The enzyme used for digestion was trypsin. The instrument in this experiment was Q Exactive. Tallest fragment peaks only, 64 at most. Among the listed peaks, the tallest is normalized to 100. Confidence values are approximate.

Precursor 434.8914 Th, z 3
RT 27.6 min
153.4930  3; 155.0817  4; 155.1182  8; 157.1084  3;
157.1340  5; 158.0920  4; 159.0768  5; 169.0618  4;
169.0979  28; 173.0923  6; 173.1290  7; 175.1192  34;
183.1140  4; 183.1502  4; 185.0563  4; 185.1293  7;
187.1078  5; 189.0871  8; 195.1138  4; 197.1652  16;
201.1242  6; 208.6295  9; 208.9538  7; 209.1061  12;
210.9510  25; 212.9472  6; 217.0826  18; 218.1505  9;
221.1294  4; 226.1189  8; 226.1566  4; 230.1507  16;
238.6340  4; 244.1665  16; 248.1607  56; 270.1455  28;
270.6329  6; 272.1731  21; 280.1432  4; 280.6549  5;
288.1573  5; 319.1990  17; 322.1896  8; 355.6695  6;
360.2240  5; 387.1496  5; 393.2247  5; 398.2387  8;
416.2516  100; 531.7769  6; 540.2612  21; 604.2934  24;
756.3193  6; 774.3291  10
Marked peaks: y4 at 416.2516; y2 at 248.1607; int. PAT at 270.1455; int. PA at 169.0979; b5 at 540.2612; y3 at 319.1990; y2-H2O at 230.1507; b7 at 774.3291; y4 2+ at 208.6295; b3 at 322.1896; y4-H2O at 398.2387; b2 at 185.1293; int. SI-CO at 173.1290; int. SI at 201.1242; int. AT at 173.0923; b7-H2O at 756.3193; b5 2+ at 270.6329; a2 at 157.1340; b4 at 393.2247; int. AHA at 280.1432; int. AT-H2O at 155.0817; int. SI-H2O at 183.1140
Peptide: LAHAM[+15.9949]M[+15.9949]SIPATK
Confidence: near certain, 99%
Modified residues: oxidation on M5 and oxidation on M6
Formula: C55H95N15O17S2
Backbone bonds with an ion: 8 of 11
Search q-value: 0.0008
Precursor neutral mass: 1301.652 Da
Residues the ladder does not order: L1-A2, M6-S7, T11-K12